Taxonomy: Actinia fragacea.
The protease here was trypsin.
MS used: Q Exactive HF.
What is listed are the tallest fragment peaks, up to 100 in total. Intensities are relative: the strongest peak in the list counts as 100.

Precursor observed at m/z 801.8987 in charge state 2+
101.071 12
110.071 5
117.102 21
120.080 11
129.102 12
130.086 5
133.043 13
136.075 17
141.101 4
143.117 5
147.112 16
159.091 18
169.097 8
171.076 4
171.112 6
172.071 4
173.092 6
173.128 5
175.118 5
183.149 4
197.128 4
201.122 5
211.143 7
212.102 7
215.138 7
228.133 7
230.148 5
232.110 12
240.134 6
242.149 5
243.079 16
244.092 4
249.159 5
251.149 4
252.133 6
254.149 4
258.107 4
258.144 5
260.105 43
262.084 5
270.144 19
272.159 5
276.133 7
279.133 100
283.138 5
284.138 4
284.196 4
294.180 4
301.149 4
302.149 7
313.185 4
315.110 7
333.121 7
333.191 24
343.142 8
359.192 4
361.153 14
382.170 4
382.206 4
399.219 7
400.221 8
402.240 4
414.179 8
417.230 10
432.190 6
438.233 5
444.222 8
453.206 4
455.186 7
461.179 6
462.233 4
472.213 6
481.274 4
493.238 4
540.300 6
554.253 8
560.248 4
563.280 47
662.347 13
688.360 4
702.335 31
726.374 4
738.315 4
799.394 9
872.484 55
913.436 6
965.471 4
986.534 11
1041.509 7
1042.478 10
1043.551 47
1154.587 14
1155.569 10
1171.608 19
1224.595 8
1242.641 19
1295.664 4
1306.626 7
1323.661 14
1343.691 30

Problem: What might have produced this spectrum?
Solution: VC(+57.02)TAQGNPLVTEWK (99%)

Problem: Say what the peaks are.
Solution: 101.07 = Q immonium | 129.10 = y1-H2O | 130.09 = y1-NH3 | 133.04 = C(cam) immonium | 147.11 = y1 | 159.09 = W immonium | 232.11 = a2 | 260.11 = b2 | 283.14 = int TAQ-H2O | 301.15 = int TAQ | 315.11 = int C(+57.02)TA-H2O | 333.12 = int C(+57.02)TA | 333.19 = y2 | 343.14 = b3-H2O | 361.15 = b3 | 382.21 = int GNPL | 414.18 = b4-H2O | 432.19 = b4 | 444.22 = y3-H2O | 461.18 = int C(+57.02)TAQ | 462.23 = y3 | 540.30 = int PLVTE | 560.25 = b5 | 563.28 = y4 | 662.35 = y5 | 726.37 = int PLVTEW | 872.48 = y7 | 986.53 = y8 | 1043.55 = y9 | 1154.59 = y10-NH3 | 1171.61 = y10 | 1242.64 = y11 | 1343.69 = y12

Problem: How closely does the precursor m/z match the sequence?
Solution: From the calculated m/z, 801.9009, an error of -2.7 ppm follows.

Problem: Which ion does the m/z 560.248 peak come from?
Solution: For m/z 560.248, the assignment is b5: the first 5 residues (VCTAQ), charge 1+.

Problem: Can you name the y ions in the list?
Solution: y1, y2, y3, y4, y5, y7, y8, y9, y10, y11 and y12.